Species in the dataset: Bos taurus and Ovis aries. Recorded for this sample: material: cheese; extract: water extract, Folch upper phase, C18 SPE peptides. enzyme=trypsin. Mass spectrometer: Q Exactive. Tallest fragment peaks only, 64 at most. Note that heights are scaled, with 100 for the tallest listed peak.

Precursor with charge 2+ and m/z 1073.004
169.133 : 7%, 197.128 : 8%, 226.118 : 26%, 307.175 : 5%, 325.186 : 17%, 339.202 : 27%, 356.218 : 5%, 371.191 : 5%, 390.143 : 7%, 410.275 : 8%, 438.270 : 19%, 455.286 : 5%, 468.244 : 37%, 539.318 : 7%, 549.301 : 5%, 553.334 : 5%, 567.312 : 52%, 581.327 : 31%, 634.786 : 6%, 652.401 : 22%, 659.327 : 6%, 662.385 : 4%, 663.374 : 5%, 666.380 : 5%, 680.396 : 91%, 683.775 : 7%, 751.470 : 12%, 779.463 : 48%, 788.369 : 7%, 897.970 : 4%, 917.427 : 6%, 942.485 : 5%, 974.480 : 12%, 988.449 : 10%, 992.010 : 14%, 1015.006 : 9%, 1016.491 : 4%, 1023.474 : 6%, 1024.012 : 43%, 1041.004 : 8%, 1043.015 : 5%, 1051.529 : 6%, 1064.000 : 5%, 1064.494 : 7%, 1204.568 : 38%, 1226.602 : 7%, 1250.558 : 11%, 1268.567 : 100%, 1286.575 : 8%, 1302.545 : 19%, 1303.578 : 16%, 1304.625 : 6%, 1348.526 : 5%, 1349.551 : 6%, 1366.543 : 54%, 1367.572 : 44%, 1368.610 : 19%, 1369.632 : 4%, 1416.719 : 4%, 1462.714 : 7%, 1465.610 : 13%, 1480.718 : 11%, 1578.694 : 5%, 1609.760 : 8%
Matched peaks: 169.133 is a2, 197.128 is b2, 226.118 is internal-PQ, 307.175 is b3-H2O, 325.186 is b3, 339.202 is internal-PQL, 356.218 is internal-LEI, 371.191 is internal-QLE, 390.143 is y3, 410.275 is a4, 438.270 is b4, 455.286 is internal-LEIV, 468.244 is internal-PQLE, 539.318 is a5, 549.301 is b5-H2O, 567.312 is b5, 581.327 is internal-PQLEI, 634.786 is y11-H3PO4 2+, 652.401 is a6, 659.327 is y5, 662.385 is b6-H2O, 663.374 is b6-NH3, 680.396 is b6, 683.775 is y11 2+, 751.470 is a7, 779.463 is b7, 788.369 is y6, 897.970 is b16-H3PO4 2+, 974.480 is y17-H3PO4 2+, 988.449 is y8, 1023.474 is y17 2+, 1024.012 is precursor-H3PO4 2+, 1041.004 is precursor-CH4SO 2+, 1064.000 is precursor-H2O 2+, 1064.494 is precursor-NH3 2+, 1268.567 is y11-H3PO4, 1302.545 is y11-CH4SO, 1348.526 is y11-H2O, 1366.543 is y11, 1465.610 is y12, 1480.718 is y13-H3PO4, 1578.694 is y13, 1609.760 is y14-H3PO4
Candidate sequences: {"VPQLEIVPNS[Phospho]AEERLHSM[Oxidation]": "strong"}
Elemental formula: C88H146N25O33PS | Monoisotopic mass: 2143.9973 Da | Explained intensity: 78% | Cleavages seen: 11 of 17 | Protein: Alpha-S1-casein (CSN1S1, P02662) | Measured neutral mass: 2143.993 Da